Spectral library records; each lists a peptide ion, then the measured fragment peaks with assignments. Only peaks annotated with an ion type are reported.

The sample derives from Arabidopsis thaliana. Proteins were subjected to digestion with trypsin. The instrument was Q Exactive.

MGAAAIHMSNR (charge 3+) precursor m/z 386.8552
104.053   1000 [immonium M]
86.097   762 [immonium L/I]
644.292   632 [y5]
322.650   438 [y5^2+]
507.233   403 [y4]
110.071   335 [immonium H]
200.103   311 [int GAA]
271.139   231 [int GAAA]
757.377   213 [y6]
175.118   191 [y1]
376.193   168 [y3]
514.257   145 [y10^2+]
129.065   138 [int GA]
450.227   130 [y8^2+]
101.071   130 [int GA-CO]
157.133   121 [int AI-CO]
828.413   105 [y7]
189.069   93 [b2]
414.710   88 [y7^2+]
379.192   81 [y6^2+]
143.081   79 [int AA]
87.056   61 [immonium N]
161.074   55 [a2]
115.087   52 [int AA-CO]
269.107   52 [int HM]
185.129   51 [int AI]
485.746   50 [y9^2+]
214.118   45 [int AAA]
627.263   41 [y5-NH3]
899.445   35 [y8]
490.209   33 [y4-NH3]
322.187   32 [int AIH]
112.087   29 [immonium R-NH3]
Conf.: 99%

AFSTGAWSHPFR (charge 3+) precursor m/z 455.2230
120.081   1000 [immonium F]
191.118   576 [a2]
419.240   350 [y3]
643.331   327 [y5]
829.409   211 [y6]
159.092   179 [immonium W]
219.113   140 [b2]
556.296   126 [y4]
957.466   126 [y8]
228.096   110 [int STG-H2O]
110.071   110 [immonium H]
573.276   99 [y10^2+]
479.237   98 [y8^2+]
175.119   96 [y1]
415.208   78 [y6^2+]
246.109   76 [int STG]
189.087   70 [int ST]
402.215   59 [y3-NH3]
900.444   50 [y7]
159.077   45 [int TG]
529.760   43 [y9^2+]
161.092   43 [int ST-CO]
450.724   42 [y7^2+]
317.146   37 [int STGA]
171.076   34 [int ST-H2O]
Conf.: 99%